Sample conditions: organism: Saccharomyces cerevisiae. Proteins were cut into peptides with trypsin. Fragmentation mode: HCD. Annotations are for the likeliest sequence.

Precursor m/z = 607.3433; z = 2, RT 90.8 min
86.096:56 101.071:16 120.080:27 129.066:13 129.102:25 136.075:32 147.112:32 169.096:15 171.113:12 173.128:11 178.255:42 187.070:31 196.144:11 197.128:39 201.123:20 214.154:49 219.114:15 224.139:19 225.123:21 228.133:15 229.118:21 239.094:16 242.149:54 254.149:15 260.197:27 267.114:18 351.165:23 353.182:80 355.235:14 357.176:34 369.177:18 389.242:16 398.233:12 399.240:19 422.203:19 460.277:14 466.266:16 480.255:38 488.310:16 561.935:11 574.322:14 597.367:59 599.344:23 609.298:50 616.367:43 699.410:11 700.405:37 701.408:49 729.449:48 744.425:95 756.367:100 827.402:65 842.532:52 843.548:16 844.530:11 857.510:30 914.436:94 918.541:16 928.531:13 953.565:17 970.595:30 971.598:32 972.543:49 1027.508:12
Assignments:
* 147.112 = y1
* 460.277 = y4
* 574.322 = y5
* 744.425 = y7
* 857.510 = y8
* 972.543 = y9
* 129.066 = b2
* 242.149 = b3
* 357.176 = b4
* 129.102 = y1-18
* 224.139 = b3-18
* 101.071 = a2
* 214.154 = a3
* 86.096 = L/I immonium
Suggested sequence: GALDIGINLAEK - confident, 99%
Modified residues: none | Calculated mass: 1212.6714 Da | Mass error: +0.5 ppm | Share of listed intensity explained: 26% | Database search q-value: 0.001 | Stretches of unproven order: G1-A2, G6-I7, L9-E11
Likely also present: EGLSAFEFASR, 2+, precursor 607.30. Ions: b2 187.070, y4 480.255, y5 609.298, y6 756.367, y7 827.402, y8 914.436